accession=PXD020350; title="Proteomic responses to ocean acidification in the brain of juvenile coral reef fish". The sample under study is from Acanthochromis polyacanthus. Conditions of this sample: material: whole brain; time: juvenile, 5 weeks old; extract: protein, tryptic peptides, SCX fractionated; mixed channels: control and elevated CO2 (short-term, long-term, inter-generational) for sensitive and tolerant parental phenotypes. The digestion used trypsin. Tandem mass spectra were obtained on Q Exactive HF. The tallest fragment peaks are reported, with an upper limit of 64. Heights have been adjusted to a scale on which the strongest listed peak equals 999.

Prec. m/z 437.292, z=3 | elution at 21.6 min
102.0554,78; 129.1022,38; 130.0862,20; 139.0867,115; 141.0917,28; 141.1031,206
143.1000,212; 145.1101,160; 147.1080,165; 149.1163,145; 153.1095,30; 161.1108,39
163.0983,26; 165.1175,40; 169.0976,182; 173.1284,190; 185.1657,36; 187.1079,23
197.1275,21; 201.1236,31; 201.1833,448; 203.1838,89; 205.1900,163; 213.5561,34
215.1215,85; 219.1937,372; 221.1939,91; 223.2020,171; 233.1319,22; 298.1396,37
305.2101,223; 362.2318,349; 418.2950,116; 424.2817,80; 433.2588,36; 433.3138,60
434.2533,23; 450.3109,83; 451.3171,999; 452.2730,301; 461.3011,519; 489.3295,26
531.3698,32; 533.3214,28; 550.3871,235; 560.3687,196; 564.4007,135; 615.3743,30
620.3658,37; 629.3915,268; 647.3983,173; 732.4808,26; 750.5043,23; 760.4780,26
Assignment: [iTRAQ8plex]-GVVSLVK[iTRAQ8plex]
Probability correct: 99%
Intensity explained: 42%
Bond coverage: 6 of 6
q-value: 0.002
Species: Acanthochromis polyacanthus
Measured neutral mass: 1308.854 Da
Peak assignments:
- 451.3171: y1
- 461.3011: b2
- 362.2318: b1
- 629.3915: b4-H2O
- 550.3871: y2
- 305.2101: cleaved tag
- 560.3687: b3
- 647.3983: b4
- 433.3138: a2
- 732.4808: y4-H2O
- 760.4780: b5
- 750.5043: y4